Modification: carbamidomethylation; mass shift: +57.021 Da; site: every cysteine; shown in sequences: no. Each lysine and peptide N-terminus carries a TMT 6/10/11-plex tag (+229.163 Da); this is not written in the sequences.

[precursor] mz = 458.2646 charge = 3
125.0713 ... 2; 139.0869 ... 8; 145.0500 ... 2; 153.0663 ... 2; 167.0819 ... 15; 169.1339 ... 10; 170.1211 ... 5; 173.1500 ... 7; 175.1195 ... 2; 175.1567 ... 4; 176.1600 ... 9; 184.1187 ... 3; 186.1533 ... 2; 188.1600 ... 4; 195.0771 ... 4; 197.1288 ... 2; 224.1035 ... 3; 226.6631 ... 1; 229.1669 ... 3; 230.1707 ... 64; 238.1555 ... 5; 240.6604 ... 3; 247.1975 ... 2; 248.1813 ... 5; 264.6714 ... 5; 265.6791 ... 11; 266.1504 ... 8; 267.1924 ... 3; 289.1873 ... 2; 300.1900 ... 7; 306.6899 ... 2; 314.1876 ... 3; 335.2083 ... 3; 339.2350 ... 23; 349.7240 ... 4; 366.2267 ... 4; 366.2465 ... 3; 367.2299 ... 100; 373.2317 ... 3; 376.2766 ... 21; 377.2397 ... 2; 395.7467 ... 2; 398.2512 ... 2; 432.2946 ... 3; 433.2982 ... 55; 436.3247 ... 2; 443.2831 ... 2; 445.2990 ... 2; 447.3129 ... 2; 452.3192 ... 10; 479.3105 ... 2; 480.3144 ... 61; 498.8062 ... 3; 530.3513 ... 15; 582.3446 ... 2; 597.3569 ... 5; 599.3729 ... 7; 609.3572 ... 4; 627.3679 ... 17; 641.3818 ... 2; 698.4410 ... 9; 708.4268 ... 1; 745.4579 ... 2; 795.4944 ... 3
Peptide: HLPVS[Phospho]PGK
Confidence in the match: 0.99
Mods: phosphorylation on S5
Formula: C54[13C]8H104N13[15N]2O17P
Theoretical neutral mass: 1371.7681 Da
Precursor error: +2.8 ppm
Share of listed intensity explained: 71%
Backbone bonds with an ion: 6 of 7
Protein: Ankyrin-2 (Ank2, Q8C8R3)
Residues: 1921-1928
Taxon: Mus musculus
Measured neutral mass: 1371.772 Da
Stretches of unproven order: V4-S5
Fragment assignments:
  169.1339 internal PV-CO
  184.1187 b1++
  197.1288 internal PV
  230.1707 whole tag
  240.6604 b2++
  265.6791 y3++
  289.1873 b3++
  300.1900 y4-H3PO4++
  339.2350 a1
  349.7240 y5-H3PO4++
  367.2299 b1
  373.2317 b5-H3PO4++
  376.2766 y1
  398.2512 y6-H3PO4++
  433.2982 y2
  452.3192 a2
  480.3144 b2
  530.3513 y3
  599.3729 y4-H3PO4
  698.4410 y5-H3PO4
  745.4579 b5-H3PO4
  795.4944 y6-H3PO4

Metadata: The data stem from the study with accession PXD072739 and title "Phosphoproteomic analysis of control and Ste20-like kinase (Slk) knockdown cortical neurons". Derived from Mus musculus. Sample conditions: material: cultured cortical neurons; time: 14-15 days in vitro; medium: Basal Medium Eagle with B-27, FBS, glucose, L-glutamine; extract: phosphopeptide enrichment; mixed conditions: control vector (channels 126-128C) and Slk knockdown shRNA (channels 129N-131). Proteolytic enzyme: trypsin. Spectra from Q Exactive, fragmentation method HCD.